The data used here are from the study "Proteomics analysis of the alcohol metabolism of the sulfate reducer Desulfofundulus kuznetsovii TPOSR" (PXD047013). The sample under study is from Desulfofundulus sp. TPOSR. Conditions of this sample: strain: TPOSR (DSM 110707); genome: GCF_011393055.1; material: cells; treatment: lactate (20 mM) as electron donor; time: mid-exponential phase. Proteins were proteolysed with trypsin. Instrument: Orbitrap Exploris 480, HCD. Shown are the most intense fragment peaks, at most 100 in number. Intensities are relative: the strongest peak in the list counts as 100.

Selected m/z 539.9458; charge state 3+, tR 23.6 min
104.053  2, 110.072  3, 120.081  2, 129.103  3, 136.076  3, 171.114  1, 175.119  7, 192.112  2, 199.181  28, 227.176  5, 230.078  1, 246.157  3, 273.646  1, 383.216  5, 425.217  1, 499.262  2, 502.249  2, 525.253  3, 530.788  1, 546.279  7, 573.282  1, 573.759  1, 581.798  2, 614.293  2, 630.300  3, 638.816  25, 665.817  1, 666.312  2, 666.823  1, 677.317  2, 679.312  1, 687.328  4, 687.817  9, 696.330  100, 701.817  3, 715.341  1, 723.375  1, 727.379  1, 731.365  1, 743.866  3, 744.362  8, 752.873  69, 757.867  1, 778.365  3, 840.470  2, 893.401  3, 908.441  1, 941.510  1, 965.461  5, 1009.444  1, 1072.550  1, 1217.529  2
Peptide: LLDNLRDTMYHAR
Estimated confidence: very strong, 99%
Also possible: nothing close
PTMs: none | Elemental formula: C69H112N22O21S | Theoretical neutral mass: 1616.8093 Da | Cleavages seen: 12 of 12 | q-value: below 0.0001 | Source protein: Peptide deformylase (def, A0A1M6BPS5) | Position in protein: 31-43 | Neutral mass: 1616.816 Da | Residues whose order the peaks leave open: none
Peak annotations: [(104.05, "imm. M"), (110.07, "imm. H"), (136.08, "imm. Y"), (175.12, "y1+"), (192.11, "y3++"), (199.18, "a2+"), (227.18, "b2+"), (230.08, "int DN"), (246.16, "y2+"), (273.65, "y4++"), (383.22, "y3+"), (499.26, "int DNLR"), (502.25, "y12+++"), (525.25, "y8++"), (546.28, "y4+"), (573.28, "y9-NH3++"), (581.80, "y9++"), (630.30, "y10-NH3++"), (638.82, "y10++"), (677.32, "y5+"), (687.33, "y11-H2O++"), (687.82, "y11-NH3++"), (696.33, "y11++"), (743.87, "y12-H2O++"), (744.36, "y12-NH3++"), (752.87, "y12++"), (778.37, "y6+"), (840.47, "b7+"), (893.40, "y7+"), (941.51, "b8+"), (1072.55, "b9+")]